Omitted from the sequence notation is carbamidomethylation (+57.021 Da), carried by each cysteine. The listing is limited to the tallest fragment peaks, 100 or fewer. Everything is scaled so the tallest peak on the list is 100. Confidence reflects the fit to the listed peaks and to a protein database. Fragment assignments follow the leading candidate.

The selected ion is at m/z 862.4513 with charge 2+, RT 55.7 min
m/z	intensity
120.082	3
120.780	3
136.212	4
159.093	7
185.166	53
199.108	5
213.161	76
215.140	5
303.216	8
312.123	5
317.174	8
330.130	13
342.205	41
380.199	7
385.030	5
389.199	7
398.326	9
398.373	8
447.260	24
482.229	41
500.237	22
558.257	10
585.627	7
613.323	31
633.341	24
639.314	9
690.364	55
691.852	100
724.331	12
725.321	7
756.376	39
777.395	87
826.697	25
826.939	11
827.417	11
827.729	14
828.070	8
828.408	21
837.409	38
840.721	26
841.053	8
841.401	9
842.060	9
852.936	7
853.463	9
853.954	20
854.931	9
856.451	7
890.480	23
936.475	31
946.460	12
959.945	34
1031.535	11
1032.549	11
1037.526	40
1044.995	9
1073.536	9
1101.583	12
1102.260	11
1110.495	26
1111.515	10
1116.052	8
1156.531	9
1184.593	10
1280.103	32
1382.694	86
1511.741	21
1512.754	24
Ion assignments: 837.409: y7; 936.475: y8 +V; 1037.526: y9 +T; 1184.593: y10 +F; 1382.694: y12 +PT; 691.852: y12(2+); 1511.741: y13 +E; 756.376: y13(2+); 213.161: b2 +IV; 342.205: b3 +E; 185.166: a2; 120.082: imm. F; 1512.754: y13 iso1
Top candidate: IVEPTFTVLTDMTEK (99%)
Modifications: none | Matched intensity: 40% | Bonds covered: 6 of 14 | Organism: Homo sapiens | Observed mass: 1722.888 Da | Residues the ladder does not order: I1-V2, P4-T5, L9-K15

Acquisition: Derived from Homo sapiens. The technique used to fragment the peptides was HCD.